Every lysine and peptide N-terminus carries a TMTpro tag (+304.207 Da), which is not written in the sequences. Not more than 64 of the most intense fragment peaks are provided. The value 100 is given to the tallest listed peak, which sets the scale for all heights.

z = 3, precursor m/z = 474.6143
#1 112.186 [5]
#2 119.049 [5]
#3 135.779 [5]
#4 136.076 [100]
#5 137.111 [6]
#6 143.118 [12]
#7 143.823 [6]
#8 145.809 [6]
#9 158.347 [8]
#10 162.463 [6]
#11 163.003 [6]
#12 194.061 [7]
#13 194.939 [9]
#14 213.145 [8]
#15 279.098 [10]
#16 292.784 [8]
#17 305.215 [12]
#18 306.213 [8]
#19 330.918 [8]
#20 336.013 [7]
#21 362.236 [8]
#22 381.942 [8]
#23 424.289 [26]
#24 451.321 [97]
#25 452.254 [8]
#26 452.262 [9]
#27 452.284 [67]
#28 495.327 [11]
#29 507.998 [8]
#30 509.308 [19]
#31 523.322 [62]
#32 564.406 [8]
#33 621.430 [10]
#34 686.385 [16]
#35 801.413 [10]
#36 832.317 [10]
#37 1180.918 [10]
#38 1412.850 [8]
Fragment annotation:
136.08 → imm Y
451.32 → y1
452.28 → b1
523.32 → b2
424.29 → a1
686.39 → b3
305.22 → tag ion
495.33 → a2
279.10 → int. YD
801.41 → b4
621.43 → y3
564.41 → y2
Best candidate: FAYDGLK
Certainty: 0.98
Also possible: none close
Modifications: only the fixed ones; Molecular formula: C55[13C]14H106N10[15N]4O17; Precursor mass error: -0.1 ppm; Share of listed intensity explained: 67%; Bond coverage: 6 of 6; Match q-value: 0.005; Protein's organism: Mus musculus; Residues whose order the peaks leave open: none

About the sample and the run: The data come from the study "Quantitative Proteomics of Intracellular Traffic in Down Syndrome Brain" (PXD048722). Source organism: Mus musculus. Experimental condition: strain: Ts65Dn x B6C3F1 offspring; material: cerebral cortex synaptic fraction; extract: Triton-insoluble synaptic fraction. Enzyme: trypsin. The data come from Orbitrap Fusion.